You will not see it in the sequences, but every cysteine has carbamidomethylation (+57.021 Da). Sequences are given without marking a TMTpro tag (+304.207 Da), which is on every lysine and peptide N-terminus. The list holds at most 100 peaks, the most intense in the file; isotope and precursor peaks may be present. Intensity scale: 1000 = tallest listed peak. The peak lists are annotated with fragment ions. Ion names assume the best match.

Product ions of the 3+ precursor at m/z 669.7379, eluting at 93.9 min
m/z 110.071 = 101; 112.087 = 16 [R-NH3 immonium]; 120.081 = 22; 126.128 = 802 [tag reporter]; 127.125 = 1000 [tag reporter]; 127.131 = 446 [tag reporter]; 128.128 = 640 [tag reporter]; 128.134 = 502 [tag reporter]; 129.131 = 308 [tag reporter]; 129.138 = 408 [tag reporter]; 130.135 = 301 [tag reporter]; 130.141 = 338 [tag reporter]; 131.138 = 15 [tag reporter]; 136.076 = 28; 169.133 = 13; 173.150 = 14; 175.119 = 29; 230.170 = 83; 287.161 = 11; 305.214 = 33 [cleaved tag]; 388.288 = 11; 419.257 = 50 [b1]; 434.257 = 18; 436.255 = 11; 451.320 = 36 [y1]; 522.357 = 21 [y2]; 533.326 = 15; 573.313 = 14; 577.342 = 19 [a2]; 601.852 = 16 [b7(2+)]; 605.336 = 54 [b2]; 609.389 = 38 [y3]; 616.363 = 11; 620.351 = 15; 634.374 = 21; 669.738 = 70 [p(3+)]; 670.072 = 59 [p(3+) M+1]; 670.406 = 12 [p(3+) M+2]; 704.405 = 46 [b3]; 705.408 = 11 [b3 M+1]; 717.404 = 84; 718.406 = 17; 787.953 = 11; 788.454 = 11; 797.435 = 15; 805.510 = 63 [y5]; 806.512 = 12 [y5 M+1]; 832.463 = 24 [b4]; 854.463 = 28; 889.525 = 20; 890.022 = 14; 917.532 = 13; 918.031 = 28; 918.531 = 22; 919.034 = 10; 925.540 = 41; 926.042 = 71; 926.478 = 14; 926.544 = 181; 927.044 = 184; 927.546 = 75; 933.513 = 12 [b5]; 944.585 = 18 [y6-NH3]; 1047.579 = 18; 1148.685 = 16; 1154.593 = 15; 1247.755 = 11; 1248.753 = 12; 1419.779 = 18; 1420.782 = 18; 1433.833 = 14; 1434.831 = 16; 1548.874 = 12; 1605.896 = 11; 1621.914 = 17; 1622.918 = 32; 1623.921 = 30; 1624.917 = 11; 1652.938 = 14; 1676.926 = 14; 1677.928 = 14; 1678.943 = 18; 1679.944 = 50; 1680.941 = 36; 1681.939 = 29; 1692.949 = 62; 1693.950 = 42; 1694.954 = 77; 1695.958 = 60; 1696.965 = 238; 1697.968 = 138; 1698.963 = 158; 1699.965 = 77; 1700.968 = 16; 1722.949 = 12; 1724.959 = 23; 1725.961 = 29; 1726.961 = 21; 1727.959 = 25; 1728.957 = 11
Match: NWVQTLRPVSAK
Reliability: firm
Mods: only the fixed ones
Chemical formula: C79[13C]14H153N21[15N]4O23
Calculated mass: 2006.1922 Da
Error: -0.2 ppm
Explained intensity: 67%
Backbone bonds with an ion: 9 of 11
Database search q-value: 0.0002
Residues the ladder does not order: L6-R7, P8-V9

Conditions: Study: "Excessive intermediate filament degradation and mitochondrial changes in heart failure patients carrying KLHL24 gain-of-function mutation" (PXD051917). Source species: Homo sapiens. Protease used: trypsin. MS/MS on Orbitrap Exploris 480, fragmentation by HCD.